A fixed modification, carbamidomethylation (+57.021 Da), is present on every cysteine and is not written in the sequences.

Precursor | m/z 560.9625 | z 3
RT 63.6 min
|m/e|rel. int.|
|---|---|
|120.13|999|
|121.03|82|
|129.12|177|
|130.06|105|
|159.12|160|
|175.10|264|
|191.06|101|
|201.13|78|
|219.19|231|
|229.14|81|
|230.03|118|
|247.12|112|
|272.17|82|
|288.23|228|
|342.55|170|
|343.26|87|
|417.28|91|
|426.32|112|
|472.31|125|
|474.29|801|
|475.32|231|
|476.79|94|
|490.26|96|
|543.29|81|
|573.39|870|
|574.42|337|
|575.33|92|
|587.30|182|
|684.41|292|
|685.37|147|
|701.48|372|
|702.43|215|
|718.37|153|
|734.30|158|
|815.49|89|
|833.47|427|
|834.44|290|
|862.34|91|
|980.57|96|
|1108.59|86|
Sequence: FVKDLDDFQVWLR - almost certain
Chemical formula: C80H117N19O21
Calculated mass: 1679.8671 Da
Error: -0.9 ppm
Matched intensity: 80%
Peak labels: immonium F 120.13, immonium W 159.12, y1 175.10, a2 219.19, b2-18 229.14, b2 247.12, y2 288.23, b7^2 417.28, b4-18 472.31, y3 474.29, y3 iso1 475.32, b4 490.26, y4 573.39, y4 iso1 574.42, y9-18^2 587.30, y5-17 684.41, y5-17 iso1 685.37, y5 701.48, y5 iso1 702.43, b6 718.37, b7 833.47, b7 iso1 834.44, b8 980.57, b9 1108.59

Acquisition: The sample was obtained from Exaiptasia diaphana. Sample conditions: material: host tissue fraction (symbionts removed). Digest: trypsin. Setup: Orbitrap Fusion Lumos, HCD. Fragment m/z values are accurate only to about 0.5.